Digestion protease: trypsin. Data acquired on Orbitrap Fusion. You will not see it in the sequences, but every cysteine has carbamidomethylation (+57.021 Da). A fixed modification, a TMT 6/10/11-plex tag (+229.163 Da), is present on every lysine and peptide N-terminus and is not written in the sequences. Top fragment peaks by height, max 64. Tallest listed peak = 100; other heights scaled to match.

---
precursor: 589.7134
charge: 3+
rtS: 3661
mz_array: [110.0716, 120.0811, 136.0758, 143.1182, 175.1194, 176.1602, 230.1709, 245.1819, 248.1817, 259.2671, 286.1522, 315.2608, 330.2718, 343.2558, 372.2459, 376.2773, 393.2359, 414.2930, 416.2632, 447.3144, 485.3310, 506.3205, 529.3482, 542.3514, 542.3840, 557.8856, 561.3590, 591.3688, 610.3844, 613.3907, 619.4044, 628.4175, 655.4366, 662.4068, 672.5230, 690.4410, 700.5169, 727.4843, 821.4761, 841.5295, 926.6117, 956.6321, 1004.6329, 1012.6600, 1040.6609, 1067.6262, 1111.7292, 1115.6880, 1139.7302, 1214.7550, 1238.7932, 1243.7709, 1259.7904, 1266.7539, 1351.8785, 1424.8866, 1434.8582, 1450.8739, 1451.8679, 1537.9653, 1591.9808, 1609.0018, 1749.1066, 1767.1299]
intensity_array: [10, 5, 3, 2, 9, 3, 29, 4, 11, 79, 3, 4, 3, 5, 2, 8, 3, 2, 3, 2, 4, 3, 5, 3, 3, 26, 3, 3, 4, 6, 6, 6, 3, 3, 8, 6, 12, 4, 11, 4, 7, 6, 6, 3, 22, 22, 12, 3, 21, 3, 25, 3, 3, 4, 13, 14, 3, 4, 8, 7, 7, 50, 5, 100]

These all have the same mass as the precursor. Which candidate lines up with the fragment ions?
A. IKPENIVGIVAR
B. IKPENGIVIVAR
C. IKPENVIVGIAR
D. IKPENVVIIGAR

Candidate D: IKPENVVIIGAR.

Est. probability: 0.99
Assignments: y1 (175.1194); tag ion (230.1709); y3-NH3 (286.1522); a1 (315.2608); b1 (343.2558); y4 (416.2632); y5 (529.3482); b6-H2O++ (561.3590); y6 (628.4175); a2 (672.5230); b2 (700.5169); y7 (727.4843); y8 (841.5295); b4 (926.6117); a5 (1012.6600); b5 (1040.6609); y10 (1067.6262); a6 (1111.7292); b6 (1139.7302); b7 (1238.7932); b8 (1351.8785); y11 (1424.8866); precursor (1767.1299)